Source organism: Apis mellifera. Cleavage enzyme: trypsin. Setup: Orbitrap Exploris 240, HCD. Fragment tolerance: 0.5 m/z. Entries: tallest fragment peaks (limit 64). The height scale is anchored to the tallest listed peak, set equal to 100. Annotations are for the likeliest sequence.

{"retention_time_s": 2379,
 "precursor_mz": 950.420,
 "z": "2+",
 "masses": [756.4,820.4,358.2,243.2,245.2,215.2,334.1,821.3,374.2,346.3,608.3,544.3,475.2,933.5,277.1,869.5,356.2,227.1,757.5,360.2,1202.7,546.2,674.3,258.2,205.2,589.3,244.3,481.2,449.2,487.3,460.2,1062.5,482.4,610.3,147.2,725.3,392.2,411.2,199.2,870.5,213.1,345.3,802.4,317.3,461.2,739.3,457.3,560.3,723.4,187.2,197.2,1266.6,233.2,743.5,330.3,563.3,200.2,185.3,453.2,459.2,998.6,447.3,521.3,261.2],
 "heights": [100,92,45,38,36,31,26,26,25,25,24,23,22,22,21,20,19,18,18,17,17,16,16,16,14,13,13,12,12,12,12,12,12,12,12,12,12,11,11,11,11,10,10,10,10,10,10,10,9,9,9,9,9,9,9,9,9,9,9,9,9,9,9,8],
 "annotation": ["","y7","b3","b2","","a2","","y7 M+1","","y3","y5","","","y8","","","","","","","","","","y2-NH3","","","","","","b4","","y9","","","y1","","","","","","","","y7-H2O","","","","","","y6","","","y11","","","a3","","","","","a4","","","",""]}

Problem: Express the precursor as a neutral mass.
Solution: 1898.825 Da, obtained as 2 × (m/z − 1.00728).

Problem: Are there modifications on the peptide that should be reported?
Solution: Yes. To be listed: oxidation on M12.

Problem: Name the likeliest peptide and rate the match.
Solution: IEDEFGFEIPDM[Oxidation]DAQK (99%)

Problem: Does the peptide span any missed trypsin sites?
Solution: No missed cleavages.

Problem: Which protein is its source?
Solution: Acyl carrier protein (LOC102654169, A0A7M7IEF5), residues 154 to 169.

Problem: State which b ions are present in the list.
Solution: b2, b3 and b4.